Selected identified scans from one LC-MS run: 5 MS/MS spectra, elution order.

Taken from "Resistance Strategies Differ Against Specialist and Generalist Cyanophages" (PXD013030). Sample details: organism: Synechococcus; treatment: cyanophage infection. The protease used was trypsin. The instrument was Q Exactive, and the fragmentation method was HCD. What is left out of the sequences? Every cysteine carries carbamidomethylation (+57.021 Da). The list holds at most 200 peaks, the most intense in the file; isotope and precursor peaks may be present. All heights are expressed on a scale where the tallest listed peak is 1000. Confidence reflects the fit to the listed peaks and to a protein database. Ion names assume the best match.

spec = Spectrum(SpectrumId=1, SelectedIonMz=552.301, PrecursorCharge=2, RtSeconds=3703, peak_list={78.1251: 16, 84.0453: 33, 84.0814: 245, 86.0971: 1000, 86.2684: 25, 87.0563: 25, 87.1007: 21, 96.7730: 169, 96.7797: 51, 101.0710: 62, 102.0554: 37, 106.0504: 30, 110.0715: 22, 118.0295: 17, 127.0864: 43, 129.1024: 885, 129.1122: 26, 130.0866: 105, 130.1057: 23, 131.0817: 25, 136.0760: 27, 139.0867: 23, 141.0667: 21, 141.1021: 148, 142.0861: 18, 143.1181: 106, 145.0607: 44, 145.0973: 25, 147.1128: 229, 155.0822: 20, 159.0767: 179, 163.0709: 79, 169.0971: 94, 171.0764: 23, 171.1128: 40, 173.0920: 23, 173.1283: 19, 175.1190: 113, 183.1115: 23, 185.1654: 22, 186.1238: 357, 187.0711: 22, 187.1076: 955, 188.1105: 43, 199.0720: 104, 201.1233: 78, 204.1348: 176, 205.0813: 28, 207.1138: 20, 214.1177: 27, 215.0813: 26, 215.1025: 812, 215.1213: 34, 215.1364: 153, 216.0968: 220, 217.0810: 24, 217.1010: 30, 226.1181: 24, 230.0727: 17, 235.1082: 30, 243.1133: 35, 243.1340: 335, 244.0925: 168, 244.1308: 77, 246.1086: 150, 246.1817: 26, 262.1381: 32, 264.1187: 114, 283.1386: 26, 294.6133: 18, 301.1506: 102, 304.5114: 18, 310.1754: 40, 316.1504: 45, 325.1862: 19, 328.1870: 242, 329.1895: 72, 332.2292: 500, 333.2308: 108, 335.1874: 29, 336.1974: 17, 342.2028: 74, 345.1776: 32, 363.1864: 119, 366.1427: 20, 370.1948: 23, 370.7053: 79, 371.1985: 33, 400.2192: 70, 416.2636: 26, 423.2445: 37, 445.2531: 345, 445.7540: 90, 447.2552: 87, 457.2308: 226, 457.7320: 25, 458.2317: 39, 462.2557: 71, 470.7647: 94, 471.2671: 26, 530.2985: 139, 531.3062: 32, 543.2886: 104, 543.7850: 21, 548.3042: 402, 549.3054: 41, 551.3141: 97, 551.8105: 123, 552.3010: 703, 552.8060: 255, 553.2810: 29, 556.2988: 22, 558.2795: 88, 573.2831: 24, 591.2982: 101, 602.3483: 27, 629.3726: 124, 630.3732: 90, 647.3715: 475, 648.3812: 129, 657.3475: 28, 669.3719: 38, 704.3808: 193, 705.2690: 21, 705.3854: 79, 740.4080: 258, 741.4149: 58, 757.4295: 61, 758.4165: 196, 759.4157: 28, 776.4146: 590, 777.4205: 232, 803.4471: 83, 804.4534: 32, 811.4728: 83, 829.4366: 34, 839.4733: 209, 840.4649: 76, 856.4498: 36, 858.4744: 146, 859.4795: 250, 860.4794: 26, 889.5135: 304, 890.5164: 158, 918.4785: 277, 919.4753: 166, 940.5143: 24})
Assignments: 147.1128 -> y1+; 262.1381 -> y2+; 363.1864 -> y3+; 462.2557 -> y4+; 591.2982 -> y5+; 704.3808 -> y6+; 803.4471 -> y7+; 918.4785 -> y8+; 186.1238 -> b2+; 301.1506 -> b3+; 400.2192 -> b4+; 129.1024 -> y1-H2O+; 130.0866 -> y1-NH3+; 244.1308 -> y2-H2O+; 345.1776 -> y3-H2O+; 573.2831 -> y5-H2O+; 169.0971 -> b2-NH3+; 283.1386 -> b3-H2O+; 552.3010 -> prec++; 316.1504 -> internal-VTD; 328.1870 -> internal-DVI; 342.2028 -> internal-VIE; 457.2308 -> internal-DVIE; 84.0453 -> immonium E-H2O; 84.0814 -> immonium K-NH3; 86.0971 -> immonium L/I; 102.0554 -> immonium E; 87.1007 -> immonium L/I M+1; 130.1057 -> y1-H2O+ M+1; 329.1895 -> internal-DVI M+1; 458.2317 -> internal-DVIE M+1; 552.8060 -> prec++ M+1; 705.3854 -> y6+ M+1; 804.4534 -> y7+ M+1; 919.4753 -> y8+ M+1
ID: GKDVIEVTDK
Probability: 99%
Mods: none

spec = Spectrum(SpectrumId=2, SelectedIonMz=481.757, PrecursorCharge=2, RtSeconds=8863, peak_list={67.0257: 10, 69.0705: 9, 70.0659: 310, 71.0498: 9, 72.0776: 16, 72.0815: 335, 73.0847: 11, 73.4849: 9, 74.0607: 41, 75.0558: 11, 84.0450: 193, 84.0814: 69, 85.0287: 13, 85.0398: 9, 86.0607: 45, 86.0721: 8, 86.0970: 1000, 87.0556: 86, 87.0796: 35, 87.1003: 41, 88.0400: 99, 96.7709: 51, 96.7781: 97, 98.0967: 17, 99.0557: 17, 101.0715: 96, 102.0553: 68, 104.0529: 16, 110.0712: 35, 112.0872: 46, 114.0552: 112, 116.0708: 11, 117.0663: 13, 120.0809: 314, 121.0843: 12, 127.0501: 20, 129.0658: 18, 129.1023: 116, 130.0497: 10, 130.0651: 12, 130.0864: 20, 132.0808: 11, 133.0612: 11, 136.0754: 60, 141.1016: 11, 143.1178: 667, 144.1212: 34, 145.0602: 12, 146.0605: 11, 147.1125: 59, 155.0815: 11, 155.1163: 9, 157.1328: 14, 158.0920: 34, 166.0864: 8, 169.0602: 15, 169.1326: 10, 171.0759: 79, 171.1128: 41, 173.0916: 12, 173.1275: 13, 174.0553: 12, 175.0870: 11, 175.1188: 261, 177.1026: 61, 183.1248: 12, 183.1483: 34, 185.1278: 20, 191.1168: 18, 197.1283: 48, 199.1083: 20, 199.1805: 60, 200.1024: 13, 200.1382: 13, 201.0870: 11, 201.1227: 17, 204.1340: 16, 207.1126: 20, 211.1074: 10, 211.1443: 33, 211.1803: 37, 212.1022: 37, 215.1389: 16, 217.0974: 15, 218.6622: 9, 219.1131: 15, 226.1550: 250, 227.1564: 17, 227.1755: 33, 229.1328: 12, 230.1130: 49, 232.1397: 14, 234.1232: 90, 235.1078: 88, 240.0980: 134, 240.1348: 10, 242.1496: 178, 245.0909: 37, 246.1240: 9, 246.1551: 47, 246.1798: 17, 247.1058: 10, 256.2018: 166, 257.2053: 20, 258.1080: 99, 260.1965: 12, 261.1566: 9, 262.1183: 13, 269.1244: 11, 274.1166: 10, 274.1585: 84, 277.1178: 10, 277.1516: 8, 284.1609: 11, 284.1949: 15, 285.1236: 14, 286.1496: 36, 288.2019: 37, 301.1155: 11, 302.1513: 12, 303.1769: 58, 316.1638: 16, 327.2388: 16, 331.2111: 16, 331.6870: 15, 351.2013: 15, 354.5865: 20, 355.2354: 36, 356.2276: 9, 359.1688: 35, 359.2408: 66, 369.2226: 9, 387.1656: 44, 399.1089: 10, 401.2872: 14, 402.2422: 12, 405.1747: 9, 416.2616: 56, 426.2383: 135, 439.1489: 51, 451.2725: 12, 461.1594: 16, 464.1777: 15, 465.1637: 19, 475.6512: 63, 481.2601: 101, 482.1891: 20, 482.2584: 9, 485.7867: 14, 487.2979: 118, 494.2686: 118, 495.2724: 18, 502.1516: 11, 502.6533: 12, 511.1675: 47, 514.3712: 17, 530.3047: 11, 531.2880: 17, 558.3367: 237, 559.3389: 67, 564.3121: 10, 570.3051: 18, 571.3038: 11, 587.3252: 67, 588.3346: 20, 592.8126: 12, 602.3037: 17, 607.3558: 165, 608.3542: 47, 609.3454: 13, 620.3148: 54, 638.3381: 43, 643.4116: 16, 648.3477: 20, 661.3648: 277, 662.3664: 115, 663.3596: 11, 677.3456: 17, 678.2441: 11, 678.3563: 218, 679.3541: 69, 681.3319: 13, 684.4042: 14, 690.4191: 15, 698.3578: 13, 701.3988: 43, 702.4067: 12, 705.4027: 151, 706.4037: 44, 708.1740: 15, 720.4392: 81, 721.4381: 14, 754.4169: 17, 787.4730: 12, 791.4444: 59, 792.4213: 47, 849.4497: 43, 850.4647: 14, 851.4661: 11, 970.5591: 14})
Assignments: 175.1188 -> y1+; 246.1551 -> y2+; 359.2408 -> y3+; 487.2979 -> y4+; 558.3367 -> y5+; 705.4027 -> y6+; 849.4497 -> y8+; 114.0552 -> b1+; 171.0759 -> b2+; 258.1080 -> b3+; 405.1747 -> b4+; 158.0920 -> y1-NH3+; 229.1328 -> y2-NH3+; 240.0980 -> b3-H2O+; 387.1656 -> b4-H2O+; 86.0607 -> a1+; 230.1130 -> a3+; 84.0450 -> immonium Q-NH3; 86.0970 -> immonium L/I; 101.0715 -> immonium Q; 112.0872 -> immonium R-NH3; 120.0809 -> immonium F; 87.1003 -> immonium L/I M+1; 121.0843 -> immonium F M+1; 559.3389 -> y5+ M+1; 706.4037 -> y6+ M+1
ID: [Acetyl]-AGSFAQLAR
Probability: 99%
Mods: acetylation on the N-terminus

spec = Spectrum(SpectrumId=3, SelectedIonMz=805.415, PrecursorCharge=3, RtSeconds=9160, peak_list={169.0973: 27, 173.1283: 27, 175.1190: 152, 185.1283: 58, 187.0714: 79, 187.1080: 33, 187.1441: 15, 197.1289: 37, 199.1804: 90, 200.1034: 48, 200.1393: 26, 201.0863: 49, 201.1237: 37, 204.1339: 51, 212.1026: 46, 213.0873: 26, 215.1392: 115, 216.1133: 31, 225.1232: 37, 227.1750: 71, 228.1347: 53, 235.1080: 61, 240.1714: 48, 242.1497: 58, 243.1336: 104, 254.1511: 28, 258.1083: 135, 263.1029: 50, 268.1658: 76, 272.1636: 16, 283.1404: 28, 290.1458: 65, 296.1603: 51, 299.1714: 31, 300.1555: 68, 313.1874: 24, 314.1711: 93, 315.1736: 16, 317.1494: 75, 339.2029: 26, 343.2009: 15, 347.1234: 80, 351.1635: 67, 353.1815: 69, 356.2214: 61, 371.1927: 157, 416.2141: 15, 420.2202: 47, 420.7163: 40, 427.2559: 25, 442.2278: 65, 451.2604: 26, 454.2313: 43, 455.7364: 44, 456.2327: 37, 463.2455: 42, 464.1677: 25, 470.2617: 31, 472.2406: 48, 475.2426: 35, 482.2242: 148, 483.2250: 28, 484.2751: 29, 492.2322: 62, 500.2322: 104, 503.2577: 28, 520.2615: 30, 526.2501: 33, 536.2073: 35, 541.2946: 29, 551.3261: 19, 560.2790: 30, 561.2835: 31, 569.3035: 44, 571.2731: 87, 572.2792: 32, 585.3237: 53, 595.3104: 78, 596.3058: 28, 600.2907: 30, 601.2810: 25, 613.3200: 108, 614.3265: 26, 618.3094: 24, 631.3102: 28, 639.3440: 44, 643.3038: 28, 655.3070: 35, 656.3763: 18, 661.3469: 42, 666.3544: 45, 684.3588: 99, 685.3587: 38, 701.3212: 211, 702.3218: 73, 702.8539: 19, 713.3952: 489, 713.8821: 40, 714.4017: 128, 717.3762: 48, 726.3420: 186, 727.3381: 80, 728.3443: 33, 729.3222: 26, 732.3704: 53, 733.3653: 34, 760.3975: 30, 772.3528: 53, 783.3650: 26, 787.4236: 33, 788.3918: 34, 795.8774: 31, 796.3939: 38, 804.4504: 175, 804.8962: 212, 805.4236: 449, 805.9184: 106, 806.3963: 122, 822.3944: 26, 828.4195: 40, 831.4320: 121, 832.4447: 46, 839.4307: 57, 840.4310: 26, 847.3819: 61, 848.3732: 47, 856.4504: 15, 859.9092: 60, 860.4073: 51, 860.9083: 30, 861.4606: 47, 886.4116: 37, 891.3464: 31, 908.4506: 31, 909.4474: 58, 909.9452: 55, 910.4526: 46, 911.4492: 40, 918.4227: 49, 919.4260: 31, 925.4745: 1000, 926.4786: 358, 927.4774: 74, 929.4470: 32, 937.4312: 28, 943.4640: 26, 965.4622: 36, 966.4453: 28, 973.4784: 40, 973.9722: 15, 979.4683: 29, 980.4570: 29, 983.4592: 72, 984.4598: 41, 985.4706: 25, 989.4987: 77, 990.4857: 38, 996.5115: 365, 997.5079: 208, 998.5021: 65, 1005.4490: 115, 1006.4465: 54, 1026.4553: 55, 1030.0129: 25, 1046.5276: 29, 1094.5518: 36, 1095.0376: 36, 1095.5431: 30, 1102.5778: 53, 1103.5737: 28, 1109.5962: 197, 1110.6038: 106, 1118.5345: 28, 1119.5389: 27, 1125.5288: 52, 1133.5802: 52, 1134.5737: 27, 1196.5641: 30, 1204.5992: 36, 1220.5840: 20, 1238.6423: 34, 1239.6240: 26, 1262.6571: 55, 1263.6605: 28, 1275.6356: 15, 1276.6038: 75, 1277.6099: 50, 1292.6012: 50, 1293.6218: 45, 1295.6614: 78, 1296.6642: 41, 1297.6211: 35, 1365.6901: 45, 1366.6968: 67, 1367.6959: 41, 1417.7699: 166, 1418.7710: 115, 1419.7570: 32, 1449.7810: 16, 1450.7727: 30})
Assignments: 175.1190 -> y1+; 475.2426 -> y3+; 661.3469 -> y5+; 760.3975 -> y6+; 861.4606 -> y7+; 989.4987 -> y8+; 1046.5276 -> y9+; 1133.5802 -> y10+; 1204.5992 -> y11+; 1275.6356 -> y12+; 702.8539 -> y13++; 859.9092 -> y17++; 909.4474 -> y18++; 973.4784 -> y19++; 1030.0129 -> y20++; 1094.5518 -> y21++; 227.1750 -> b2+; 356.2214 -> b3+; 822.3944 -> y16-H2O++; 199.1804 -> a2+; 805.4236 -> prec+++; 860.4073 -> y17++ M+1; 860.9083 -> y17++ M+2; 909.9452 -> y18++ M+1; 910.4526 -> y18++ M+2; 973.9722 -> y19++ M+1; 1134.5737 -> y10+ M+1
ID: IIELQVGEGAEAASGQTVSVHYR
Probability: 90%
Mods: none
Looks chimeric with: ELAGELAPDPLNVDR/2 at m/z 804.91, with 243.1336 -> b2+; 290.1458 -> y2+; 314.1711 -> b3+; 371.1927 -> b4+; 503.2577 -> y4+; 613.3200 -> b6+; 684.3588 -> b7+; 713.3952 -> y6+; 828.4195 -> y7+; 925.4745 -> y8+; 996.5115 -> y9+; 1109.5962 -> y10+; 1238.6423 -> y11+; 1295.6614 -> y12+; 1366.6968 -> y13+

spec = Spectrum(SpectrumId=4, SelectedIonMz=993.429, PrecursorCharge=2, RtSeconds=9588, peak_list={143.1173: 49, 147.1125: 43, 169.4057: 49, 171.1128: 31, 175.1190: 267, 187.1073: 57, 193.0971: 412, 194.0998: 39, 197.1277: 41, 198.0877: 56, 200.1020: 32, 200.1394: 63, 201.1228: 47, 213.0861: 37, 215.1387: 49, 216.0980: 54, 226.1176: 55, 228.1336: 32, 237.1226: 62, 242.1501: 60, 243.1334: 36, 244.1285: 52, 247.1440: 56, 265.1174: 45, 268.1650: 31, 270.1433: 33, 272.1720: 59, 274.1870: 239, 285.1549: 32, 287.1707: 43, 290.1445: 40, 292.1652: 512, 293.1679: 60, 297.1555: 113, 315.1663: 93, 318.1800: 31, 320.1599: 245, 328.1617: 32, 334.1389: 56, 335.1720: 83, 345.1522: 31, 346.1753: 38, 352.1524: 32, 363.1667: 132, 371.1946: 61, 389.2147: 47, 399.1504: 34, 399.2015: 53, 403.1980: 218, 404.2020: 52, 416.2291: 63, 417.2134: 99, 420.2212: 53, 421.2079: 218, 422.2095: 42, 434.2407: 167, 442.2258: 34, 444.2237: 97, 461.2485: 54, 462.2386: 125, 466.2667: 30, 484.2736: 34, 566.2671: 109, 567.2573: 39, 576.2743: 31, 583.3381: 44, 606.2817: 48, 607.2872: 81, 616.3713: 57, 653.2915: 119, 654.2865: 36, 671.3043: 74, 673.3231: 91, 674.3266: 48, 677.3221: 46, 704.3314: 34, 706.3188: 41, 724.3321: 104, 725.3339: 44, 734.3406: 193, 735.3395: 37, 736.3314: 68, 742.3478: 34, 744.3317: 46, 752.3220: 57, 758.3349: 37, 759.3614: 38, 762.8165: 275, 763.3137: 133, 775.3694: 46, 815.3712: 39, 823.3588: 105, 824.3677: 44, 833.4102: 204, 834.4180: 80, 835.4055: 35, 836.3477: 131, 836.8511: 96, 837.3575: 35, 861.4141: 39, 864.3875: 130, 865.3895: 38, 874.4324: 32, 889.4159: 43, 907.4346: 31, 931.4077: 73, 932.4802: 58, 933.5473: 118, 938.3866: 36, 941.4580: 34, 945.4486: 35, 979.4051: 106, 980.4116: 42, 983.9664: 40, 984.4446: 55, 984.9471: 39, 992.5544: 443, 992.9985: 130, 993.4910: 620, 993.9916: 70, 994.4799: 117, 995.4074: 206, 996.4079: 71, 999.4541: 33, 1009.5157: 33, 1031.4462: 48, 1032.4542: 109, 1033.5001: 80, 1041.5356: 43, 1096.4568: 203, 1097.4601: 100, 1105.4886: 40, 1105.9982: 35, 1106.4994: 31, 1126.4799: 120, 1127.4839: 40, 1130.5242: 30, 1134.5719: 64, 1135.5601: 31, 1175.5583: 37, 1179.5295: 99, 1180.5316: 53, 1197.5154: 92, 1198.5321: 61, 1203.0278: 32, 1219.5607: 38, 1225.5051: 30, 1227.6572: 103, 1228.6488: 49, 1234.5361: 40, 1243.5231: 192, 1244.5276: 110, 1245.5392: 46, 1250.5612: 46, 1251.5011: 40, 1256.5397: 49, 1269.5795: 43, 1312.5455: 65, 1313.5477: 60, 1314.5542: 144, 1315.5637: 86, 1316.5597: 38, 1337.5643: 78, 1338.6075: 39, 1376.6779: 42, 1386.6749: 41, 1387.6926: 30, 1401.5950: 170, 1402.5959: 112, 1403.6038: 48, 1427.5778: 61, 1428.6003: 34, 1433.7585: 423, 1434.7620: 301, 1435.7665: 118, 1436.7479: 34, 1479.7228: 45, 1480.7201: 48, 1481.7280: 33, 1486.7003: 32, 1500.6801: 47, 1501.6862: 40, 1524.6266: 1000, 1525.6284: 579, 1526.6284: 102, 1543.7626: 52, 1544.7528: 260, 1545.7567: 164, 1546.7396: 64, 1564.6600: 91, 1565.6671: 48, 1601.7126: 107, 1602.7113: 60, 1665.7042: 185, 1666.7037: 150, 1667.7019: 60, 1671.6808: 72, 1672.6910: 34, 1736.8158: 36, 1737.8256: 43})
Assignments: 175.1190 -> y1+; 274.1870 -> y2+; 389.2147 -> y3+; 607.2872 -> y5+; 736.3314 -> y6+; 864.3875 -> y7+; 979.4051 -> y8+; 1126.4799 -> y9+; 1197.5154 -> y10+; 1312.5455 -> y11+; 1427.5778 -> y12+; 1524.6266 -> y13+; 762.8165 -> y13++; 1671.6808 -> y14+; 836.3477 -> y14++; 244.1285 -> b3+; 315.1663 -> b4+; 462.2386 -> b5+; 226.1176 -> b3-H2O+; 297.1555 -> b4-H2O+; 444.2237 -> b5-H2O+; 287.1707 -> a4+; 434.2407 -> a5+; 198.0877 -> internal-GSA-H2O; 216.0980 -> internal-GSA; 334.1389 -> internal-DAF; 363.1667 -> internal-GSAF; 399.1504 -> internal-PDDA; 403.1980 -> internal-SAFP; 404.2020 -> internal-SAFP M+1; 763.3137 -> y13++ M+1; 836.8511 -> y14++ M+1; 837.3575 -> y14++ M+2; 865.3895 -> y7+ M+1; 980.4116 -> y8+ M+1; 1127.4839 -> y9+ M+1; 1313.5477 -> y11+ M+1; 1525.6284 -> y13+ M+1; 1526.6284 -> y13+ M+2; 1672.6910 -> y14+ M+1
ID: VGSAFPDDAFDQESMDVR
Probability: 99%
Mods: none

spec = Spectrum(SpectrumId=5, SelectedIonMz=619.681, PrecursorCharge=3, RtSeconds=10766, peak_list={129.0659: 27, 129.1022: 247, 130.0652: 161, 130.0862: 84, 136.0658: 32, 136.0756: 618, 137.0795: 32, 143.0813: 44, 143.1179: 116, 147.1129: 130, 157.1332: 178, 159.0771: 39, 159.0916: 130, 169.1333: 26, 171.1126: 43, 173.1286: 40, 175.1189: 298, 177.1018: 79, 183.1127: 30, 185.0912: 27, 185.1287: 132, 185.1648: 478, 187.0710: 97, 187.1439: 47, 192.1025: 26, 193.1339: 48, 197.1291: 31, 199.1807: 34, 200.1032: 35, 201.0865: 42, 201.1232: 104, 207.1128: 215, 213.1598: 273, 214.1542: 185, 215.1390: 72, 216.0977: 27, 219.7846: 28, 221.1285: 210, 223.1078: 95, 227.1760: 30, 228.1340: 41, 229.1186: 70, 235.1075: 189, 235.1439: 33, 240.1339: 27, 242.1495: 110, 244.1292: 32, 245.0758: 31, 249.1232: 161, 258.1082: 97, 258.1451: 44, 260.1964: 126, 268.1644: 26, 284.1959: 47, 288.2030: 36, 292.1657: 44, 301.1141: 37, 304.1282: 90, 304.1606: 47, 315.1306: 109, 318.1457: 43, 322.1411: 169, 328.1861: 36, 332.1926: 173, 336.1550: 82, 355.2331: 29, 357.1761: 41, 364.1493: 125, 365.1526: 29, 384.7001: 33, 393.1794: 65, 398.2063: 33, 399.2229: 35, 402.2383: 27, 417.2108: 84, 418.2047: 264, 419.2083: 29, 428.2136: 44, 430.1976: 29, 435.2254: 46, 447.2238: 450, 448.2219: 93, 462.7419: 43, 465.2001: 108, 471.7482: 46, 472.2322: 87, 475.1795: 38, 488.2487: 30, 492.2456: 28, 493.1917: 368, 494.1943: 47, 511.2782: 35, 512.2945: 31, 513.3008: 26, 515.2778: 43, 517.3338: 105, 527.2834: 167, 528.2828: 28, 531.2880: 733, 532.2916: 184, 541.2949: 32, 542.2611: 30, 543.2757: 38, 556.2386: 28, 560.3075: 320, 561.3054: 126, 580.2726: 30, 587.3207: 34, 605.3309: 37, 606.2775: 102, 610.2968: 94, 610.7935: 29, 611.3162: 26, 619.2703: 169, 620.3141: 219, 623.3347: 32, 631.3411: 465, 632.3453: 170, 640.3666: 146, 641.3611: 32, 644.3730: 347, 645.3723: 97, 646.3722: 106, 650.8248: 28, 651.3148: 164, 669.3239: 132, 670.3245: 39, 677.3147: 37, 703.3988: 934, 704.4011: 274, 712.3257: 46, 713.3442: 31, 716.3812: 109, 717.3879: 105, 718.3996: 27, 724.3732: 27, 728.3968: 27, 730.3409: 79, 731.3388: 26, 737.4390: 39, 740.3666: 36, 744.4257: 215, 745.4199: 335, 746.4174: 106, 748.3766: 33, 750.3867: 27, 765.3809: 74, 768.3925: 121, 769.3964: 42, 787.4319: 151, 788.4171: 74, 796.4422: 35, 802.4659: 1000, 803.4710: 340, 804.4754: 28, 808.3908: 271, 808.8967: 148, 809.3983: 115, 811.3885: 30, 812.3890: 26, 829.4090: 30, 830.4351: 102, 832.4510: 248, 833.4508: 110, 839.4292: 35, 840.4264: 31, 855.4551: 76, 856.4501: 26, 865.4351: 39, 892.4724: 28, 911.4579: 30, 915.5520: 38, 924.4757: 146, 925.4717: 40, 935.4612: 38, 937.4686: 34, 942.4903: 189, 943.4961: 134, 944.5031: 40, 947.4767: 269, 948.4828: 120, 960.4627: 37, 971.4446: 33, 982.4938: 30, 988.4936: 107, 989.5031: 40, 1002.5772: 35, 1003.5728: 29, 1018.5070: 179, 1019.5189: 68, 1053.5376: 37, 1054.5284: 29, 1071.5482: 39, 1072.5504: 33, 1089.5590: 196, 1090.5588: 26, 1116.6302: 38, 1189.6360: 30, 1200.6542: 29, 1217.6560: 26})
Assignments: 147.1129 -> y1+; 260.1964 -> y2+; 187.1439 -> y3++; 517.3338 -> y5+; 646.3722 -> y6+; 703.3988 -> y7+; 802.4659 -> y8+; 915.5520 -> y9+; 1002.5772 -> y10+; 1116.6302 -> y11+; 213.1598 -> b2+; 328.1861 -> b3+; 399.2229 -> b4+; 527.2834 -> b5+; 640.3666 -> b6+; 855.4551 -> b8+; 942.4903 -> b9+; 129.1022 -> y1-H2O+; 130.0862 -> y1-NH3+; 1200.6542 -> y12-NH3+; 623.3347 -> b6-NH3+; 924.4757 -> b9-H2O+; 185.1648 -> a2+; 240.1339 -> internal-GSI-H2O; 258.1451 -> internal-GSI; 315.1306 -> internal-DAQ; 428.2136 -> internal-DAQI; 528.2828 -> b5+ M+1; 704.4011 -> y7+ M+1; 803.4710 -> y8+ M+1; 804.4754 -> y8+ M+2; 925.4717 -> b9-H2O+ M+1; 943.4961 -> b9+ M+1; 944.5031 -> b9+ M+2; 1003.5728 -> y10+ M+1
ID: LVDAQITNSIVGEGSILK
Probability: 99%
Mods: none
Looks chimeric with: YASYALVAADSTILNER/3 at m/z 619.65, with 175.1189 -> y1+; 235.1075 -> b2+; 304.1606 -> y2+; 322.1411 -> b3+; 418.2047 -> y3+; 531.2880 -> y4+; 556.2386 -> b5+; 644.3730 -> y5+; 669.3239 -> b6+; 745.4199 -> y6+; 768.3925 -> b7+; 832.4510 -> y7+; 839.4292 -> b8+; 947.4767 -> y8+; 1089.5590 -> y10+